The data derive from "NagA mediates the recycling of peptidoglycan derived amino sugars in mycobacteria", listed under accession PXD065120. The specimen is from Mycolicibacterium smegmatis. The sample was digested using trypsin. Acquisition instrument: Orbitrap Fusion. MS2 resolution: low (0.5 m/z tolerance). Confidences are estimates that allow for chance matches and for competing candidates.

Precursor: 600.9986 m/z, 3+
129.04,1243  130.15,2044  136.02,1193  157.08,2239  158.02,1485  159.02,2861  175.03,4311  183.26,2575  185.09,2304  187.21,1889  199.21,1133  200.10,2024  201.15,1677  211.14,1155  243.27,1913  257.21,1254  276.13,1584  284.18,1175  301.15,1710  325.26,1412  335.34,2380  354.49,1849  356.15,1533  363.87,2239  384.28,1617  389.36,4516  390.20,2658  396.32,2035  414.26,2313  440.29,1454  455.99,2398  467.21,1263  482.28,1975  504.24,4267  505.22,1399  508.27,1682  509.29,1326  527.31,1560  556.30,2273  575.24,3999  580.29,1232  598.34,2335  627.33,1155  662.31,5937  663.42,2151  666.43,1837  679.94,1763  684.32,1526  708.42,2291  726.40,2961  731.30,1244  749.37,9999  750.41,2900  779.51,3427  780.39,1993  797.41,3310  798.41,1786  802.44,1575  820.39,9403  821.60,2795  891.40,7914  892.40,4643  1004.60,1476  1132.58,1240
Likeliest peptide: LGTAAIAAGALAASSADLTR 0.99
Chemical formula: C76H133N23O27
Identified fragments:
175.03 y1 +R
276.13 y2 +T
389.36 y3 +L
504.24 y4 +D
575.24 y5 +A
662.31 y6 +S
749.37 y7 +S
820.39 y8 +A
891.40 y9 +A
1004.60 y10 +L
1132.58 y12 +GA
414.26 b5
527.31 b6 +I
598.34 b7 +A
726.40 b9 +AG
797.41 b10 +A
455.99 b11++ +L
157.08 y1-H2O
731.30 y7-H2O
580.29 b7-H2O
708.42 b9-H2O
482.28 b12-H2O++
505.22 y4 isotope
663.42 y6 isotope
750.41 y7 isotope
798.41 b10 isotope
892.40 y9 isotope